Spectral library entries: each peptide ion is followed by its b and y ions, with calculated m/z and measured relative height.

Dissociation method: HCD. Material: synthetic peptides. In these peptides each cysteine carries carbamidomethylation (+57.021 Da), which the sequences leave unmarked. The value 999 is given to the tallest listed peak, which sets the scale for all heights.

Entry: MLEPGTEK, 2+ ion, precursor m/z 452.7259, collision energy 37
147.113 120 y1
245.132 260 b2
266.142 50 y5++
276.155 140 y2
374.174 40 b3
377.203 120 y3
434.225 190 y4
531.277 999 y5
660.320 100 y6
773.404 90 y7

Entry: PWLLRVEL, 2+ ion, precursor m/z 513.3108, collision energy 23
132.102 67 y1
284.139 599 b2
397.223 133 b3
447.763 333 b7++
516.314 67 y4
629.398 266 y5
742.482 999 y6
928.561 400 y7

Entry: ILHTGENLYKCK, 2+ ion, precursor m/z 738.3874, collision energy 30
147.113 30 y1
227.175 20 b2
307.143 390 y2
364.234 330 b3
435.238 90 y3
465.282 50 b4
598.302 50 y4
625.303 999 y10++
681.845 200 y11++
765.389 80 b7
825.429 30 y6
878.473 120 b8
1011.493 270 y8
1041.536 120 b9
1112.541 509 y9
1169.631 70 b10
1249.599 190 y10

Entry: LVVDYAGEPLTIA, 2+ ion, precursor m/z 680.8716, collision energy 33
203.139 759 y2
213.160 929 b2
304.187 80 y3
312.228 90 b3
427.255 190 b4
514.324 400 y5
590.318 110 b5
661.356 260 b6
718.377 150 b7
847.420 999 b8
944.472 60 b9
1057.556 90 b10
1158.604 130 b11

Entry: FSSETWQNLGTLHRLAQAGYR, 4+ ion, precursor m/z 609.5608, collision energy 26
175.119 30 y1
235.108 350 b2
395.560 10 y10+++
429.242 30 y11+++
448.249 70 y12+++
451.182 40 b4
466.241 10 y4
467.764 30 y8++
485.944 50 y13+++
523.958 40 y14+++
536.294 150 y9++
552.230 40 b5
566.645 90 y15+++
592.836 90 y10++
594.299 40 y5
628.671 220 y16+++
643.360 140 y11++
662.354 290 y17+++
671.871 999 y12++
700.020 90 b19+++
705.368 80 y18+++
728.413 240 y13++
734.379 599 y19+++
763.389 360 y20+++
778.421 20 y7
785.434 480 y14++
849.463 320 y15++
942.503 110 y16++
980.411 70 b8
993.027 80 y17++

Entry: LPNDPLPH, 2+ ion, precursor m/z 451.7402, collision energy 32
156.077 300 y1
211.144 120 b2
232.137 20 y4++
253.130 999 y2
366.214 50 y3
395.198 659 y7++
440.214 110 b4
463.266 400 y4
537.267 180 b5
578.293 110 y5
650.351 70 b6
692.336 250 y6
789.389 160 y7

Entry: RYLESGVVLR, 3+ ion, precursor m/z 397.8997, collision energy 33
175.119 549 y1
243.674 10 y4++
288.203 450 y2
320.172 280 b2
387.271 999 y3
433.256 430 b3
486.340 190 y4
518.295 20 y9++
543.361 330 y5
562.298 330 b4
630.393 270 y6
649.330 60 b5
706.352 450 b6
759.436 50 y7
805.420 40 b7

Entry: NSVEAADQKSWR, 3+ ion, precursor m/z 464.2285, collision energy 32
175.119 206 y1
202.082 330 b2
288.666 41 y4++
301.151 134 b3
352.696 247 y5++
361.198 185 y2
410.209 227 y6++
445.728 515 y7++
448.230 844 y3
481.246 999 y8++
545.767 999 y9++
576.325 474 y4
595.302 288 y10++
638.818 113 y11++
704.384 412 y5
819.411 391 y6
890.448 350 y7
961.485 330 y8
1090.528 124 y9

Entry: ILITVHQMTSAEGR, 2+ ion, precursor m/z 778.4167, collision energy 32
175.119 50 y1
227.175 480 b2
232.140 160 y2
340.259 100 b3
361.183 30 y3
432.220 30 y4
441.307 120 b4
508.733 500 y9++
519.252 80 y5
540.376 30 b5
558.267 90 y10++
608.791 240 y11++
620.300 160 y6
665.333 300 y12++
677.434 70 b6
721.875 140 y13++
751.340 370 y7
805.493 50 b7
879.399 559 y8
936.534 20 b8
1016.458 999 y9
1115.526 260 y10
1216.574 400 y11
1324.693 30 b12
1329.658 170 y12
1442.742 10 y13

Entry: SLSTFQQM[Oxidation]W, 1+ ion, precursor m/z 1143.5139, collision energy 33
201.123 579 b2
205.097 759 y1
352.133 999 y2
389.203 150 b4
480.191 400 y3
536.271 240 b5
608.250 110 y4
664.330 140 b6
755.318 70 y5
792.389 210 b7
939.424 50 b8

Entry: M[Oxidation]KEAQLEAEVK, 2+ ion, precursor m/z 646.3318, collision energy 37
147.113 869 y1
246.181 999 y2
276.138 599 b2
302.642 20 b5++
359.184 60 b6++
375.224 190 y3
405.180 380 b3
423.705 100 b7++
446.261 559 y4
459.223 40 b8++
476.217 100 b4
572.814 110 y10++
575.304 290 y5
604.276 120 b5
688.388 270 y6
717.360 80 b6
816.446 140 y7
846.403 60 b7
887.483 430 y8
917.440 70 b8
1016.526 420 y9
1046.482 70 b9
1144.621 50 y10

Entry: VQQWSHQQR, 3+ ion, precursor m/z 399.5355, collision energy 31
175.119 280 y1
228.134 150 b2
284.651 400 y4++
303.178 280 y2
328.167 310 y5++
421.207 130 y6++
431.236 609 y3
485.236 20 y7++
568.295 490 y4
655.327 999 y5
841.406 460 y6